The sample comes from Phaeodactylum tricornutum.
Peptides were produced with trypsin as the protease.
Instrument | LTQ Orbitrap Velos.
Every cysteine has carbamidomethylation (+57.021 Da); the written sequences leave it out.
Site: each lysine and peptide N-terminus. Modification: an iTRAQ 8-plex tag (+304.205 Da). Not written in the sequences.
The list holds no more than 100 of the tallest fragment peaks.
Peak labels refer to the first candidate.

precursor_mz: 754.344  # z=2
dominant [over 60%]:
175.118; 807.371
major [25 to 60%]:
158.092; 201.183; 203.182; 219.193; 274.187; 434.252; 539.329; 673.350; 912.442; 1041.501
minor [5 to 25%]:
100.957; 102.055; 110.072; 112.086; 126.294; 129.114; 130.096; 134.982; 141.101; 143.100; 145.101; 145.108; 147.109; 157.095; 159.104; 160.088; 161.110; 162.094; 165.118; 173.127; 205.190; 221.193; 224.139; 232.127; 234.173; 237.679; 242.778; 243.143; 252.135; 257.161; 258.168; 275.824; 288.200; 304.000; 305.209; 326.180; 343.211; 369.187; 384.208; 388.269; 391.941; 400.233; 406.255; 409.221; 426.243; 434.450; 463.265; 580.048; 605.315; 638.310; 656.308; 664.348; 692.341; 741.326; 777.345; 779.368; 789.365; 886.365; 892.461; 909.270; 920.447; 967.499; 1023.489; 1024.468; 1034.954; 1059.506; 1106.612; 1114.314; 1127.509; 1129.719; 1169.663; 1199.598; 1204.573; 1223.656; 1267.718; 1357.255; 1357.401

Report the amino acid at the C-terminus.
Arginine [R].

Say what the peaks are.
- y1 +R, 175.118
- y2 +V, 274.187
- b1 +E, 434.252
- b3 +GN, 605.315
- b4 +S, 692.341
- b5 +D, 807.371
- b6 +L, 920.447
- y1-NH3, 158.092
- y2-NH3, 257.161
- y3-H3PO4, 343.211
- b5-H2O, 789.365
- a1, 406.255
- a4, 664.348
- a6, 892.461
- E immonium, 102.055
- R-NH3 immonium, 112.086
- R immonium, 129.114
- cleaved tag, 305.209

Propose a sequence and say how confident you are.
EGNSDLM(+15.99)S(+79.97)VR - firm, 99%